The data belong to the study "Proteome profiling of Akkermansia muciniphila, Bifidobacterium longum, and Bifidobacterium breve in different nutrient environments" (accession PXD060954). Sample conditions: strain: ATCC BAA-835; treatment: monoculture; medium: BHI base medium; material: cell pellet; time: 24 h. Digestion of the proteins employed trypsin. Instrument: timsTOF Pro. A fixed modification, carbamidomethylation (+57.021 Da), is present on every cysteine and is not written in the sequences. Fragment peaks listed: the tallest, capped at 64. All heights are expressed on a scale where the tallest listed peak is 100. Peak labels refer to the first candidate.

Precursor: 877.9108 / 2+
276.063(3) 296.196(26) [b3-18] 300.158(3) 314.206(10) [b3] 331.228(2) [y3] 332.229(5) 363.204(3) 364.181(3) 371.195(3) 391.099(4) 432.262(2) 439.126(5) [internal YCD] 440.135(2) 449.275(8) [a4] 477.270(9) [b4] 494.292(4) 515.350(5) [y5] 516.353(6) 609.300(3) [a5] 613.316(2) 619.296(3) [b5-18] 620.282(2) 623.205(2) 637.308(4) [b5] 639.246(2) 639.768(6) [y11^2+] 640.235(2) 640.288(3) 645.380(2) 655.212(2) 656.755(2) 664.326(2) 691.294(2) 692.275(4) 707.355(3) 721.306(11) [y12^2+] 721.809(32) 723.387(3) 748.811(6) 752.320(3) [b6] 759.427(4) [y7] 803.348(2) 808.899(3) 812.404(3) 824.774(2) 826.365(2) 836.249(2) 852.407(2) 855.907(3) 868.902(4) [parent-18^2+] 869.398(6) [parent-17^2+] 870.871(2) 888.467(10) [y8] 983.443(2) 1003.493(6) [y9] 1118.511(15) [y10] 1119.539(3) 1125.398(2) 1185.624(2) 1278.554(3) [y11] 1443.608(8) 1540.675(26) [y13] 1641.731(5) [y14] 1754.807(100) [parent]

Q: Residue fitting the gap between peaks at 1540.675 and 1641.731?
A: For a gap of 101.056, the match is threonine (T), with residue mass 101.048.

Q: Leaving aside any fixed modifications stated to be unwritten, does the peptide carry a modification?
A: None.

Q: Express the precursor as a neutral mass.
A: 1753.807 Da, obtained as 2 × (m/z − 1.00728).

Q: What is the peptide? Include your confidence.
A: ITVYCDDEEDALALK (prob. 0.99)

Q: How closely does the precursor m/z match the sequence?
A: The deviation from the calculated m/z of 877.9113 is -0.6 ppm.